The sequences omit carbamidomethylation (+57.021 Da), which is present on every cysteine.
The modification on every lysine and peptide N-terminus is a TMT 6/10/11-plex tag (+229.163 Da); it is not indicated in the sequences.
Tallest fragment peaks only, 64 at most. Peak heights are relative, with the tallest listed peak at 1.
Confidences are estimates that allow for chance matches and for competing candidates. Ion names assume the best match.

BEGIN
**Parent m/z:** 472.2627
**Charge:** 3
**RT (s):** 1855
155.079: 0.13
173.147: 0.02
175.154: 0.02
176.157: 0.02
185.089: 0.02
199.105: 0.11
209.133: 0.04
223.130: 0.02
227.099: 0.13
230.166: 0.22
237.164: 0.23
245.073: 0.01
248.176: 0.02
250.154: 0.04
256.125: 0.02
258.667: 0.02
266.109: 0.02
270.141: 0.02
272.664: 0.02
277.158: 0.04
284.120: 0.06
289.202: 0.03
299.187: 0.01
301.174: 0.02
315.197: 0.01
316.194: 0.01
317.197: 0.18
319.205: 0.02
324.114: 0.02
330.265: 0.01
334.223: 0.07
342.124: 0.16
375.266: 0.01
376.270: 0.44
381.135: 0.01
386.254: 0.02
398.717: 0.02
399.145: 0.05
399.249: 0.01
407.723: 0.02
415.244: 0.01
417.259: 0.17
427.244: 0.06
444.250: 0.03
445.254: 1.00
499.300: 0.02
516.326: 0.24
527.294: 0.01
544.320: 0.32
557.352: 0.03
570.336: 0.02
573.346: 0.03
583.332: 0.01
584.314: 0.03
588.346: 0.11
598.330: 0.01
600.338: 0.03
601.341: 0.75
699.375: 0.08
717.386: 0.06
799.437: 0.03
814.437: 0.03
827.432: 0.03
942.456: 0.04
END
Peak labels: b2 445.25 | b4 601.34 | y1 376.27 | b3 544.32 | a3 516.33 | y2^2+ 237.16 | tag ion 230.17 | b1 317.20 | a2 417.26 | internal PED 342.12 | internal GP 155.08 | internal PE 227.10 | y3 588.35 | internal PE-CO 199.11 | y4-H2O 699.38 | b2-H2O 427.24 | y4 717.39 | internal GPE 284.12 | internal GPED 399.15 | b7 942.46 | b4-NH3 584.31 | a6 799.44 | a4 573.35 | b6 827.43 | a1 289.20 | y5 814.44 | internal PED-H2O 324.11 | y3-H2O 570.34 | y5-H2O^2+ 398.72 | internal GPE-H2O 266.11 | y5^2+ 407.72 | internal ED 245.07 | b3-NH3 527.29 | b4-H2O 583.33
Likeliest peptide: SQVGPEDPK
Certainty: secure, 99%
Formula: C56[13C]8H105N13[15N]2O20
Intensity explained: 88%
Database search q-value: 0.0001
Protein: Opioid growth factor receptor (Ogfr, Q99PG2)
Protein's organism: Mus musculus

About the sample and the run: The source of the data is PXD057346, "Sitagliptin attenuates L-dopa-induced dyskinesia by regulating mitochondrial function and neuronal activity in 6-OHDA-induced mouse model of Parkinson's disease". Source organism: Mus musculus. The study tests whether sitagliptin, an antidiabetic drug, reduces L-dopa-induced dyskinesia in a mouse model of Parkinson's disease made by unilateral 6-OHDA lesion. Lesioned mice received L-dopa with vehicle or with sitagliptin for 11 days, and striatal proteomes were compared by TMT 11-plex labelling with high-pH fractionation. Recorded for this sample: run type: fraction series; material: striatum; mixed conditions: vehicle + L-dopa and sitagliptin + L-dopa; fraction: fraction 01. Protein cleavage by trypsin. The spectra come from Orbitrap Exploris 240, and fragmentation was by HCD.